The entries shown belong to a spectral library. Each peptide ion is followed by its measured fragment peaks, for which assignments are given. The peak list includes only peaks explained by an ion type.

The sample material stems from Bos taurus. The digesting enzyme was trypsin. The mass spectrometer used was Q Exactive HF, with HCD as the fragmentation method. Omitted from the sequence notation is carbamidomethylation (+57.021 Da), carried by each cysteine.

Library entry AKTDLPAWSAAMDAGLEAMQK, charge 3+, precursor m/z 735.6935
"147.113","28" y1;"159.091","88" W immonium;"200.140","19" b2;"257.162","27" y2-H2O;"258.145","42" y2-NH3
"275.171","29" y2;"318.111","16" internal AMD;"355.177","27" internal PAW;"406.212","32" y3;"458.263","22" internal KTDL
"477.249","51" y4;"512.275","22" b5-NH3;"529.297","35" b5;"584.285","14" internal PAWSAA;"588.290","14" y5-H2O
"606.292","39" y5;"697.388","28" b7;"719.368","17" y6;"776.400","100" y7;"847.430","58" y8
"883.455","14" b8;"952.502","15" b9-H2O;"962.454","78" y9;"970.493","28" b9;"1041.551","17" b10
"1093.495","52" y10;"1112.578","24" b11;"1164.541","31" y11
ID confidence: almost certain, 99%